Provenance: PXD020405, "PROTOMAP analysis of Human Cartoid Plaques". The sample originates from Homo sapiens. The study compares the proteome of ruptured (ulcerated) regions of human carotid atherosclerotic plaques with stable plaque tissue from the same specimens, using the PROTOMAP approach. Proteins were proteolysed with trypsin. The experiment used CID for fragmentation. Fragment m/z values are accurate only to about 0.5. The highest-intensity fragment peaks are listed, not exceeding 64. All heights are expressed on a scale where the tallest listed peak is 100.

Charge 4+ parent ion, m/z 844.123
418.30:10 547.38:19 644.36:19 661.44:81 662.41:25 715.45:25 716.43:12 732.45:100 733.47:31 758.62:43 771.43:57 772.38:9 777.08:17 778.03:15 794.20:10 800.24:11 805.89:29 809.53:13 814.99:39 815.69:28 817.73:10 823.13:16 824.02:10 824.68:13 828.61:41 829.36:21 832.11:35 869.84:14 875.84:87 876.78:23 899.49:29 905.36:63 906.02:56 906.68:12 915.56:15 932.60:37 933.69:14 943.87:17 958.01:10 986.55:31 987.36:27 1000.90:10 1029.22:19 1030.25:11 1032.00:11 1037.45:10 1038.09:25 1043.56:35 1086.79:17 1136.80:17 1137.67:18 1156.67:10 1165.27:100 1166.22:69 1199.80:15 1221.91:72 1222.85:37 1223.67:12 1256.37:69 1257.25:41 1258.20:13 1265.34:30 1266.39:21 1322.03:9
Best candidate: M[Oxidation]VQEQC[Propionamide]C[Carbamidomethyl]HSQLEELHC[Carbamidomethyl]ATGISLANEQDR
Est. probability: 30%
Could also be: none
Fragment annotation:
418.30 → y3+
547.38 → y4+
661.44 → y5+
732.45 → y6+
932.60 → y8+
1000.90 → y25+++
1043.56 → y26+++
1136.80 → b18++
1165.27 → b19++
1221.91 → b20++
814.99 → b20+++
1265.34 → b21++
1322.03 → b22++
905.36 → b23+++
986.55 → b25+++
644.36 → y5-NH3+
715.45 → y6-NH3+
915.56 → y8-NH3+
1256.37 → b21-H2O++
662.41 → y5+ iso1
716.43 → y6-NH3+ iso1
733.47 → y6+ iso1
933.69 → y8+ iso1